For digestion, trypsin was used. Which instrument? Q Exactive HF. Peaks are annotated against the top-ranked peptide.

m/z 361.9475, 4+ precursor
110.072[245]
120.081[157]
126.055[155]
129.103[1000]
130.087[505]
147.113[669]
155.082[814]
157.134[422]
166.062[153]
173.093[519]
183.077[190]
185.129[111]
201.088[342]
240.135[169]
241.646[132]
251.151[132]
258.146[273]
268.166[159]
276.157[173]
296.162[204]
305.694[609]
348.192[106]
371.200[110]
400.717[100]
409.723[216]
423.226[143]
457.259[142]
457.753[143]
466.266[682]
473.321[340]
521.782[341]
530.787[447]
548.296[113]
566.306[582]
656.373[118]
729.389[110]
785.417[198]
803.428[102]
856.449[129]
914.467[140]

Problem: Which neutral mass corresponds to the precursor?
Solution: With 1.00728 as the proton mass, (m/z − 1.00728) × 4 = 1443.761 Da.

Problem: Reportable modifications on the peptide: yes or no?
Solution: No, there is none to report.

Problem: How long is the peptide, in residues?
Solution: The peptide has 12 residues.

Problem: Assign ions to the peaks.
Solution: 129.103 -> y_1-H2O, 130.087 -> y_1-NH3, 147.113 -> y_1, 157.134 -> AI-CO internal, 173.093 -> a_2, 183.077 -> b_2-H2O, 185.129 -> AI internal, 201.088 -> b_2, 258.146 -> y_2-H2O, 276.157 -> y_2, 296.162 -> b_3-H2O, 400.717 -> y_6-H2O++, 409.723 -> y_6++, 457.259 -> y_7-H2O++, 457.753 -> y_7-NH3++, 466.266 -> y_7++, 521.782 -> y_8-H2O++, 530.787 -> y_8++, 566.306 -> y_9++

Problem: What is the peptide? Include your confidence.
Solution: EAIAELEREKEK (99%)

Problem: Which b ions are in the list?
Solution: b2.